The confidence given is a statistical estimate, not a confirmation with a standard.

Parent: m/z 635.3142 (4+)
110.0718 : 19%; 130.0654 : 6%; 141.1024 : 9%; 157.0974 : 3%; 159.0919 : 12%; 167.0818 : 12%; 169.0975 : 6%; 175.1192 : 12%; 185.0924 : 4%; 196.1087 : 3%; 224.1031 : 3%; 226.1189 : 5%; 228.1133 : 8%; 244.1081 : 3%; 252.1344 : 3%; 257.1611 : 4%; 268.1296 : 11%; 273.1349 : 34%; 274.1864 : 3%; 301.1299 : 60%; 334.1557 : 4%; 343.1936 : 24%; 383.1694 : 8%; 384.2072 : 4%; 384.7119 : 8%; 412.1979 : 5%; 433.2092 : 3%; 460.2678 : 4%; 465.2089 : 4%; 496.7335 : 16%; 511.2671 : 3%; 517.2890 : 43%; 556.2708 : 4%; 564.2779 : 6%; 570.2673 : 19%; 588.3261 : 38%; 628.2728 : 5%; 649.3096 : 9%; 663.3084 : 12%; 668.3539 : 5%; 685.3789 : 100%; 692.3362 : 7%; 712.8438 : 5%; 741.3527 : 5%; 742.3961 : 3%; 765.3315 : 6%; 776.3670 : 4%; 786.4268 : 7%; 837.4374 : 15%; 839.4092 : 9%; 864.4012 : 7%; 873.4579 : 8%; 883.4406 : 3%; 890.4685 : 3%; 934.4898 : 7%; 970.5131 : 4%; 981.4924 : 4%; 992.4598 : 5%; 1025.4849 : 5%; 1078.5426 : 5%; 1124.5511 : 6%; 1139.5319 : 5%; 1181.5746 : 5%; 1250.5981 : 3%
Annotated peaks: {"y1": 175.1192, "y2": 274.1864, "y3": 460.2678, "y4": 517.2890, "y5": 588.3261, "y6": 685.3789, "y6++": 343.1936, "y7": 786.4268, "y8": 873.4579, "y9": 970.5131, "b2": 301.1299, "b5": 628.2728, "b6": 765.3315, "b6++": 383.1694, "b7": 864.4012, "b8": 992.4598, "b8++": 496.7335, "b9": 1139.5319, "b9++": 570.2673, "b10++": 663.3084, "b11++": 712.8438, "b12++": 741.3527, "y2-NH3": 257.1611, "y6-NH3": 668.3539, "y7-H2O++": 384.7119, "a2": 273.1349, "int PA-CO": 141.1024, "int VG": 157.0974, "int SP-H2O": 167.0818, "int PA": 169.0975, "int SP": 185.0924, "int PAG": 226.1189, "int GW": 244.1081, "int FW": 334.1557, "int PAGW": 412.1979, "int PTEH": 465.2089, "int PAGWV": 511.2671, "int PTEHV": 564.2779, "int PTEHVQ": 692.3362, "immonium H": 110.0718, "immonium W": 159.0919}
Candidate peptides:
1. HYPTEHVQFWVGSPSTPAGWVR	99%
Modifications: none | Species: Homo sapiens

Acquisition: Sample origin: Homo sapiens. The experiment used HCD for fragmentation.